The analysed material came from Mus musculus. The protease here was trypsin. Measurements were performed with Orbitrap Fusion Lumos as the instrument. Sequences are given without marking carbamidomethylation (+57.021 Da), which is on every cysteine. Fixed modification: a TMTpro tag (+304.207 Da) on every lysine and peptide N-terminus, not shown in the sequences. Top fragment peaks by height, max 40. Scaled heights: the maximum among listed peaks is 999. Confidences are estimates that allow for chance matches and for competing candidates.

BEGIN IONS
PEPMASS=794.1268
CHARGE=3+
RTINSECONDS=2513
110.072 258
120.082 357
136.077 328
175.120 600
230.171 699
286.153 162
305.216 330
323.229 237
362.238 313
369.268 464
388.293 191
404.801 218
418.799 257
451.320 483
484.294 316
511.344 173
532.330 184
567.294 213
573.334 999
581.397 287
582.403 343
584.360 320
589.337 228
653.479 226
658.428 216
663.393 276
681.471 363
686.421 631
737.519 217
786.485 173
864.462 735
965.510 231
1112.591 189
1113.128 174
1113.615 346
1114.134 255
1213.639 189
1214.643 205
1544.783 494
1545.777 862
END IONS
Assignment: KVPSFTFTPTVTYQR
Confidence: 0.99
Modifications: only the fixed ones
Formula: C99[13C]14H176N22[15N]4O29
Monoisotopic mass: 2379.3448 Da
Cleavages seen: 8 of 14
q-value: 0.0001
Protein match: Roundabout homolog 1 (Robo1, O89026)
Observed mass: 2379.359 Da
Stretches of unproven order: P3-F5, P9-V11, T12-Q14
Matched peaks:
120.082,immonium F
136.077,immonium Y
175.120,y1
286.153,y2-17
305.216,tag ion
369.268,b1(2+)
418.799,b2(2+)
567.294,y4
737.519,b1
864.462,y7
965.510,y8
1112.591,y9
1213.639,y10
1214.643,y10 isotope
1544.783,y13
1545.777,y13 isotope